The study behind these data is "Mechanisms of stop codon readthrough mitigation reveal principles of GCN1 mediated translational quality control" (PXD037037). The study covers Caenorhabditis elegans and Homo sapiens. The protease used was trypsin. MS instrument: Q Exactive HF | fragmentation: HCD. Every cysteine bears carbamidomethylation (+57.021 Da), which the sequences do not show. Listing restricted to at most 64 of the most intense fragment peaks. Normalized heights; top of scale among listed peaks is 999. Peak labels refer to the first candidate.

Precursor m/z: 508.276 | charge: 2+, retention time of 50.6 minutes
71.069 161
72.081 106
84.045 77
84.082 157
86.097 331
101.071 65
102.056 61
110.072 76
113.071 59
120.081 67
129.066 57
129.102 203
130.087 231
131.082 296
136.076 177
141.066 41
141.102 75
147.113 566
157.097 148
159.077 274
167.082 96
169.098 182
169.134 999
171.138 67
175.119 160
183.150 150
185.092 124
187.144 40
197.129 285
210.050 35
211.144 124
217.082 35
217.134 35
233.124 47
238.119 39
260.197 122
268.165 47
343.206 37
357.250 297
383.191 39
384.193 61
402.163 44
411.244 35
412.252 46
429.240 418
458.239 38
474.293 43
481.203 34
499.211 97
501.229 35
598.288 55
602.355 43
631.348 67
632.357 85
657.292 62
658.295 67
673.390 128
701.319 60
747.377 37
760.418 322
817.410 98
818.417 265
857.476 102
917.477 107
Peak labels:
147.11,y1
260.20,y2
474.29,y4
602.36,y5
673.39,y6
760.42,y7
857.48,y8
429.24,y8++
159.08,b2
657.29,b7
129.10,y1-H2O
130.09,y1-NH3
141.07,b2-H2O
238.12,b3-H2O
131.08,a2
402.16,internal SAQD
598.29,internal PSAQDV
72.08,imm(V)
84.05,imm(Q-NH3)
84.08,imm(K-NH3)
86.10,imm(L/I)
101.07,imm(Q)
Shortlist: {"ASPSAQDVLK": 0.99}
PTMs: none | Calculated mass: 1014.5346 Da | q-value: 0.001 | Species: Caenorhabditis elegans | Measured neutral mass: 1014.537 Da | Specificity: one end was not made by the enzyme | Order not fixed by the main ion series: A1-S2